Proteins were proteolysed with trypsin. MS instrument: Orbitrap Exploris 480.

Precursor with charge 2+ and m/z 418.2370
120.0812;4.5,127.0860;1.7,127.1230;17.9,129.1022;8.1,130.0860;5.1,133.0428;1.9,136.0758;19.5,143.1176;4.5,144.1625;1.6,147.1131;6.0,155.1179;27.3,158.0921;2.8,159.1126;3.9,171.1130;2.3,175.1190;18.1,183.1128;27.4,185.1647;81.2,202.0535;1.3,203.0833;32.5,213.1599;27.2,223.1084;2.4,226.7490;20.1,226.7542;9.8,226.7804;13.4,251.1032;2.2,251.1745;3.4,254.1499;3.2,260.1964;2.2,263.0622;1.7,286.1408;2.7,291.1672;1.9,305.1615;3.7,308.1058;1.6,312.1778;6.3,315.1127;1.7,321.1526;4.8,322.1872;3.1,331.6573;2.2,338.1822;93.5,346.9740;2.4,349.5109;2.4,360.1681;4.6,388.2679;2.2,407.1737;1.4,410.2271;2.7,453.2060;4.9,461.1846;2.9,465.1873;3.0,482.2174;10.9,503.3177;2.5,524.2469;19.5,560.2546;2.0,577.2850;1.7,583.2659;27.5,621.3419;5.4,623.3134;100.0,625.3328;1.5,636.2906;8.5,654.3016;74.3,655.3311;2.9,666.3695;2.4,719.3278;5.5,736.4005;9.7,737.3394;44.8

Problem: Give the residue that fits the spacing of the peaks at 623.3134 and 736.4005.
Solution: Subtraction gives 113.0871, which matches the residue mass of leucine or isoleucine (L/I) (113.0841).

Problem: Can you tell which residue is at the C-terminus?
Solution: Arginine, written R.

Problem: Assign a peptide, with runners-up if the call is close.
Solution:
1) VIVADYR (prob. 99%)

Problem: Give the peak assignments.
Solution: Y immonium at 136.0758, VA-CO internal at 143.1176, y1-NH3 at 158.0921, VA internal at 171.1130, y1 at 175.1190, a2 at 185.1647, b2 at 213.1599, VAD internal at 286.1408, y2-NH3 at 321.1526, y2 at 338.1822, y3 at 453.2060, y4 at 524.2469, y5 at 623.3134, y6 at 736.4005

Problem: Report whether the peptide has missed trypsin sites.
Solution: Count: 0.

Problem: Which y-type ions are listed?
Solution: y1, y2, y3, y4, y5 and y6.

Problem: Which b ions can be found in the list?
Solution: b2.

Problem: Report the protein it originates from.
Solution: Snake venom metalloproteinase (A0A1L8D5X6, Bothrops atrox), residues 204 to 210; number of other genes with the same peptide: 1.